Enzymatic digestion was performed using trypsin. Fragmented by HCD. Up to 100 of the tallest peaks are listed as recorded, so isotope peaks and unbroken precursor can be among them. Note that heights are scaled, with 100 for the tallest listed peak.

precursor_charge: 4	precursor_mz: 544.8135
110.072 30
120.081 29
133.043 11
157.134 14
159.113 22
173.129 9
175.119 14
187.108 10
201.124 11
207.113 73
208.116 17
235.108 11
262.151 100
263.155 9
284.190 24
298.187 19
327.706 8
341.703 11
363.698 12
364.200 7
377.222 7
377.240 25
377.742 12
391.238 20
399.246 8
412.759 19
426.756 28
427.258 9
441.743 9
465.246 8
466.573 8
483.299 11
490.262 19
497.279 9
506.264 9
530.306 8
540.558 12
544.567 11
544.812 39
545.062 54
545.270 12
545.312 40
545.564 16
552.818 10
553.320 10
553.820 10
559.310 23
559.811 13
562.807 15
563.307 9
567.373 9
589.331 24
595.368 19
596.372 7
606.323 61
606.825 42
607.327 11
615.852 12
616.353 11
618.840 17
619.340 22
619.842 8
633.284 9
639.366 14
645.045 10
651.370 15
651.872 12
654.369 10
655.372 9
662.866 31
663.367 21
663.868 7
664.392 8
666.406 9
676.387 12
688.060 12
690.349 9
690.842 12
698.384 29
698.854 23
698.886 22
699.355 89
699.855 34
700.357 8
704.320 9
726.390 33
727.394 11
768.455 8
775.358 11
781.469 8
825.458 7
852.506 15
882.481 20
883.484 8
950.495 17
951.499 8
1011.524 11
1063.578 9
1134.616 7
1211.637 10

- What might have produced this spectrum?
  {"GGRKPVSVAISLEGVHVIDSR": "99%"}

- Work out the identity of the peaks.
  175.119 y1
262.151 y2
490.262 y4
589.331 y5
726.390 y6
363.698 y6²⁺
825.458 y7
882.481 y8
441.743 y8²⁺
1011.524 y9
506.264 y9²⁺
562.807 y10²⁺
1211.637 y11
606.323 y11²⁺
662.866 y12²⁺
698.384 y13²⁺
688.060 y19³⁺
399.246 b4
595.368 b6
298.187 b6²⁺
341.703 b7²⁺
781.469 b8
391.238 b8²⁺
852.506 b9
426.756 b9²⁺
483.299 b10²⁺
676.387 b14²⁺
664.392 b7-H2O
639.366 b13-NH3²⁺
567.373 a6
540.558 parent-NH3⁴⁺
544.812 parent⁴⁺
159.113 internal-VS-CO
173.129 internal-IS-CO
187.108 internal-VS
201.124 internal-IS
465.246 internal-HVID
110.072 H immonium
263.155 y2+i
364.200 y6²⁺+i
427.258 b9²⁺+i
545.062 parent⁴⁺+i
545.312 parent⁴⁺+2i
545.564 parent⁴⁺+3i
563.307 y10²⁺+i
596.372 b6+i
606.825 y11²⁺+i
607.327 y11²⁺+2i
663.367 y12²⁺+i
663.868 y12²⁺+2i
698.886 y13²⁺+i
727.394 y6+i
883.484 y8+i